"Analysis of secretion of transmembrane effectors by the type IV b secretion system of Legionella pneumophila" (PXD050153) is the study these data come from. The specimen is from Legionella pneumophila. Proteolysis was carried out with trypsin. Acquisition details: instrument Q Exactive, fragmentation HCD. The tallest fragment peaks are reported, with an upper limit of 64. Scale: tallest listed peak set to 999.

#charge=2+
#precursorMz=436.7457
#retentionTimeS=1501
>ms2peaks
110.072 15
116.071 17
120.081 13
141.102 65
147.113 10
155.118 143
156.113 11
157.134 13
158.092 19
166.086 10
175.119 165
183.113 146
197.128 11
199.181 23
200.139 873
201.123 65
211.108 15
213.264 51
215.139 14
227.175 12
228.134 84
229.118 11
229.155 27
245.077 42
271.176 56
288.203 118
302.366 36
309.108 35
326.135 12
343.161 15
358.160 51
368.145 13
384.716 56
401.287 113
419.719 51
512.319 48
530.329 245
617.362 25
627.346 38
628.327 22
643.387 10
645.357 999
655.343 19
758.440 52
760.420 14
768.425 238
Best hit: NIDEIIR (confidence 50%) / NIDEILR (confidence 50%)
Observed mass: 871.477 Da
Fragment ions (top candidate):
645.357 y5
200.139 a2
530.329 y4
175.119 y1
288.203 y2
401.287 y3
228.134 b2
201.123 int. ID-CO
271.176 y2-NH3
758.440 y6
358.160 int. IDE
512.319 y4-H2O
245.077 int. DE
627.346 y5-H2O
199.181 int. II-CO
628.327 y5-NH3
158.092 y1-NH3
211.108 b2-NH3
343.161 b3
227.175 int. II
326.135 b3-NH3
229.118 int. ID